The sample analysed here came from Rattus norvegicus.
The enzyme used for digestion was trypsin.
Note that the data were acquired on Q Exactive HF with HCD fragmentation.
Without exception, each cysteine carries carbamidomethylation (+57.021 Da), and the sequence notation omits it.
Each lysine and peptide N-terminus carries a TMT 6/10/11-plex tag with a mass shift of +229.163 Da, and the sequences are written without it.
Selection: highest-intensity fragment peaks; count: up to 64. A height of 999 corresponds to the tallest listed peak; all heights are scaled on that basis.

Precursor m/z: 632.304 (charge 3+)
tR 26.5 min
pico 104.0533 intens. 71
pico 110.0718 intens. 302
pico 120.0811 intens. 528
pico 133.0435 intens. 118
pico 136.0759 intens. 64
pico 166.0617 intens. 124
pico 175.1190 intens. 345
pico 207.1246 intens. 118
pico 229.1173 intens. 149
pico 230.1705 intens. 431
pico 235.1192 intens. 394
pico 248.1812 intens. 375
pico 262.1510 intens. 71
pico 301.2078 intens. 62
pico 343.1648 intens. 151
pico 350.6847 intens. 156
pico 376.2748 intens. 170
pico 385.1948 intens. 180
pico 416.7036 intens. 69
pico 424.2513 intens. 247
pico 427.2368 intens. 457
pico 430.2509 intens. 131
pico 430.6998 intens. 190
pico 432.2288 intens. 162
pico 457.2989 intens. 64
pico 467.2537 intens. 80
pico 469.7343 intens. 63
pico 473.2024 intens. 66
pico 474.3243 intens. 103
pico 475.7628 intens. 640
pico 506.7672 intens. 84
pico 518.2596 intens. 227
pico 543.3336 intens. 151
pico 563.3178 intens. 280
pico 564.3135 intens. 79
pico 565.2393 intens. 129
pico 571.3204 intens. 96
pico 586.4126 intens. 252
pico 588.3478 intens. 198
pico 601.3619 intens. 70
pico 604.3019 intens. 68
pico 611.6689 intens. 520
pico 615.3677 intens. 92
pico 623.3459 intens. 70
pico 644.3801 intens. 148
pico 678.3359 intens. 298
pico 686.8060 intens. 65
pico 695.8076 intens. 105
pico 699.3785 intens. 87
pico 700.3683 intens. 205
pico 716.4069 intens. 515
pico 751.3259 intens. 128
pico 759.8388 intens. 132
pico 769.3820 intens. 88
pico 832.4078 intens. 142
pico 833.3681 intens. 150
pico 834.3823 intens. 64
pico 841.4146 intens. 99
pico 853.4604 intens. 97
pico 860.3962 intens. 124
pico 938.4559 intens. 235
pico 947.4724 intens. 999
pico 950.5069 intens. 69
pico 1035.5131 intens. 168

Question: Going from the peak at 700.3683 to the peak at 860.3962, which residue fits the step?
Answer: Gap 160.0279: cysteine (C) with carbamidomethylation, residue mass 160.0306.

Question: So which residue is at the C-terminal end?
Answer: Arginine, written R.

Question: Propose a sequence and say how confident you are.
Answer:
  GHFECPPYN(deam)SSTIR: 0.98

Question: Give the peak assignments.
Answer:
175.1190 → y1
563.3178 → y5
678.3359 → y6
841.4146 → y7
938.4559 → y8
469.7343 → y8²⁺
1035.5131 → y9
518.2596 → y9²⁺
424.2513 → b2
571.3204 → b3
700.3683 → b4
350.6847 → b4²⁺
860.3962 → b5
430.6998 → b5²⁺
473.2024 → PPYN(deam) internal
110.0718 → immonium H
120.0811 → immonium F
133.0435 → immonium C(cam)
136.0759 → immonium Y
230.1705 → whole tag

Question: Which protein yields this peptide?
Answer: Lariat debranching enzyme (Dbr1, A6I2E0), residues 135 to 148.

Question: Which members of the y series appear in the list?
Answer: y1, y5, y6, y7, y8 and y9.